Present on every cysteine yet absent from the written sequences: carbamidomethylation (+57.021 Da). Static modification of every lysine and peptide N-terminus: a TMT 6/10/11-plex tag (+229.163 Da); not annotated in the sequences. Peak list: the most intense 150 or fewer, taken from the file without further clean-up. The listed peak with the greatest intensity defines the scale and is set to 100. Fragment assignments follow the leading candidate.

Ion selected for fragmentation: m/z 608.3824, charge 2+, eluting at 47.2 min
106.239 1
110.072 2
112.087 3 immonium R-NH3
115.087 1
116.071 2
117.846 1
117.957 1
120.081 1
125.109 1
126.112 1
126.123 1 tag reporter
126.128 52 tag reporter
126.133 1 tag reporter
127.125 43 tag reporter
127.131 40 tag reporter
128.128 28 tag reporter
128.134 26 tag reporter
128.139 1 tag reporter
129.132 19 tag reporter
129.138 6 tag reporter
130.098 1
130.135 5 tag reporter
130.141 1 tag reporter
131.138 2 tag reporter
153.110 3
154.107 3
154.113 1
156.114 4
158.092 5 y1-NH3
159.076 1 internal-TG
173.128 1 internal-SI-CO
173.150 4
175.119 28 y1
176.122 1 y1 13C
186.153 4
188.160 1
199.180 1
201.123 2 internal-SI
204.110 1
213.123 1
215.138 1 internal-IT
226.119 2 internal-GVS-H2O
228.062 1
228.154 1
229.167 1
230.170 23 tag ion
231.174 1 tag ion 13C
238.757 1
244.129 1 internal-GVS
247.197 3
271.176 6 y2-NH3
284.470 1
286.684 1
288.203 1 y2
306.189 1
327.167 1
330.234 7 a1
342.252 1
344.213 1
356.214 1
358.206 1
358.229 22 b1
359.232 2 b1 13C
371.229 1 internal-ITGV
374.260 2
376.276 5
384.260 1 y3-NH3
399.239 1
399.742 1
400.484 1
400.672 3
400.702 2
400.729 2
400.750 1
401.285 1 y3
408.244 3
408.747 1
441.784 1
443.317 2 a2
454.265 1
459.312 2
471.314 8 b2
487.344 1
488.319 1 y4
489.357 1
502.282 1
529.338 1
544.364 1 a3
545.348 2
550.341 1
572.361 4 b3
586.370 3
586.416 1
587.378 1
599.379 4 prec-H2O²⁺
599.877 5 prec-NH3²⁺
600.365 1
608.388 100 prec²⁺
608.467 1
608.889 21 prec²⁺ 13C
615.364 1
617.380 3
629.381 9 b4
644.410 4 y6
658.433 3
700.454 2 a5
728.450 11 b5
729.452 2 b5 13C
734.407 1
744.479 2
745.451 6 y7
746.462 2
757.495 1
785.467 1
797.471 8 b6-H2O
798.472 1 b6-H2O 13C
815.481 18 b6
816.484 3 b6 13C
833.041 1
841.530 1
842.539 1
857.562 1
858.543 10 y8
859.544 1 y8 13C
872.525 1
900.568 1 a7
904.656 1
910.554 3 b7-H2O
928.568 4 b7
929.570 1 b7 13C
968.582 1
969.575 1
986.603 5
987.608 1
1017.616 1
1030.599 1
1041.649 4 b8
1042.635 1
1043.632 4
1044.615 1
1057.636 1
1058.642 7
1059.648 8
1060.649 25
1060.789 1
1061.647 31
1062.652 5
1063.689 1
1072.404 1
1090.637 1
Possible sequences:
1) QITGVSILR 0.99
Formula: C51[13C]4H99N14[15N]O15
Error: -3.9 ppm
Intensity explained: 75%
Cleavages seen: 8 of 8
Observed mass: 1214.750 Da

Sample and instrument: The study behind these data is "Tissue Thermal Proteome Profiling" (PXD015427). The biological source of the sample is Rattus norvegicus. Proteins were subjected to digestion with trypsin. The instrument in this experiment was Q Exactive; ions were fragmented by HCD.